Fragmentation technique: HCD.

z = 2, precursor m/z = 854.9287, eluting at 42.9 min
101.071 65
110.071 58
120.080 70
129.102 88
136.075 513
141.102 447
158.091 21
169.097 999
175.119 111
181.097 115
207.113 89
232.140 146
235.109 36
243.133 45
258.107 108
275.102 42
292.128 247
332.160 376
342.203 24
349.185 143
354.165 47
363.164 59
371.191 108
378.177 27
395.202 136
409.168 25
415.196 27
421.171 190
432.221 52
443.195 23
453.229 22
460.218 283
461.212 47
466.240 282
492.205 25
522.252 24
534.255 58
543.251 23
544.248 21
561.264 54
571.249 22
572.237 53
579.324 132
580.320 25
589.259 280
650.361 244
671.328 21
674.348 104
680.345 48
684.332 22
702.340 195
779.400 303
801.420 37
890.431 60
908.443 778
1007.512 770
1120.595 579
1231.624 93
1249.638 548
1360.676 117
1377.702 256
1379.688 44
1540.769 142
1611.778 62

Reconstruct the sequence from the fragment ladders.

The precursor m/z of 854.9287 at charge 2+ translates to a neutral mass of 1707.843 Da.

With water plus a proton (19.018) as the starting point, the y ladder from the C-terminus reads:
y1 175.119: +156.101 = R
y2 232.140: +57.021 = G
y3 395.202: +163.062 = Y
y4 466.240: +71.038 = A
y5 579.324: +113.084 = L/I
y6 650.361: +71.037 = A
y7 779.400: +129.039 = E
y8 908.443: +129.043 = E
y9 1007.512: +99.069 = V
y10 1120.595: +113.083 = L/I
y11 1249.638: +129.043 = E
y12 1377.702: +128.064 = Q
y13 1540.769: +163.067 = Y
From: last y ion; to: whole peptide (MH+); difference: 168.08 = possibly A + P

Here is the b series, read from the N-terminus and starting from a proton (1.007):
b2 169.097: +168.090 = possibly A + P
b3 332.160: +163.063 = Y
b4 460.218: +128.058 = Q
b5 589.259: +129.041 = E
b6 702.340: +113.081 = L/I

Together the steps give {168.090}YQELVEEALAYGR, with each open stretch written as its mass. Leu and Ile weigh the same, so both are written L.

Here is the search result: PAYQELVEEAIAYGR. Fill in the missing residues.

PA accounts for the 168.090 gap (calc. 168.090).
Peptide mass: 1707.847 Da (calculated).

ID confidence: high, 99%
Peaks accounted for: 101.071 [Q immonium] | 136.075 [Y immonium] | 141.102 [a2] | 158.091 [y1-NH3] | 169.097 [b2] | 175.119 [y1] | 207.113 [internal-AY-CO] | 232.140 [y2] | 235.109 [internal-AY] | 243.133 [internal-EL] | 258.107 [internal-QE] | 292.128 [internal-YQ] | 332.160 [b3] | 342.203 [internal-ELV] | 363.164 [internal-AYQ] | 371.191 [internal-QEL] | 378.177 [y3-NH3] | 395.202 [y3] | 421.171 [internal-YQE] | 432.221 [a4] | 443.195 [b4-NH3] | 460.218 [b4] | 466.240 [y4] | 492.205 [internal-AYQE] | 534.255 [internal-YQEL] | 561.264 [a5] | 571.249 [b5-H2O] | 572.237 [b5-NH3] | 579.324 [y5] | 589.259 [b5] | 650.361 [y6] | 674.348 [a6] | 680.345 [y12-H2O^2+] | 684.332 [b6-H2O] | 702.340 [b6] | 779.400 [y7] | 890.431 [y8-H2O] | 908.443 [y8] | 1007.512 [y9] | 1120.595 [y10] | 1231.624 [y11-H2O] | 1249.638 [y11] | 1360.676 [y12-NH3] | 1377.702 [y12] | 1540.769 [y13]